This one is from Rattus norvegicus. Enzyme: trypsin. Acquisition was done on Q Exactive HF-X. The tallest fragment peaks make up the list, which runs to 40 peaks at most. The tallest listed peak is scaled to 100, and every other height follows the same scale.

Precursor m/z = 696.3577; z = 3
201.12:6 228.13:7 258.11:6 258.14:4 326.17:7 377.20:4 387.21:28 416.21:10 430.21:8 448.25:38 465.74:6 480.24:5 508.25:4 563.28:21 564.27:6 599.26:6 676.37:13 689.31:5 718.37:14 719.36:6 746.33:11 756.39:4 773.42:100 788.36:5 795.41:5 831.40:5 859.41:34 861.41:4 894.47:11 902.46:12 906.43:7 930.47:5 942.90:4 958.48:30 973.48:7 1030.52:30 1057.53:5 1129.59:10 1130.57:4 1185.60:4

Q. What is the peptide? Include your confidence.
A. AVGM[+15.9949]HSFLVVGAEPLDSSVR
Est. probability: 99%
Not ruled out: none

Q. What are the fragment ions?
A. 448.25 = y4 | 563.28 = y5 | 676.37 = y6 | 773.42 = y7 | 387.21 = y7^2 | 902.46 = y8 | 973.48 = y9 | 1030.52 = y10 | 1129.59 = y11 | 930.47 = y17^2 | 228.13 = b3 | 599.26 = b6 | 746.33 = b7 | 859.41 = b8 | 430.21 = b8^2 | 958.48 = b9 | 1057.53 = b10 | 1185.60 = b12 | 756.39 = y7-NH3 | 795.41 = b8-CH4SO | 258.11 = internal GAE | 326.17 = internal PLD

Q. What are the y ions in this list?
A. y4, y5, y6, y7, y8, y9, y10, y11 and y17.

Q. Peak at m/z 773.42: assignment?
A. The peak at m/z 773.42 comes from y7, that is, the last 7 residues (PLDSSVR), charge 1+.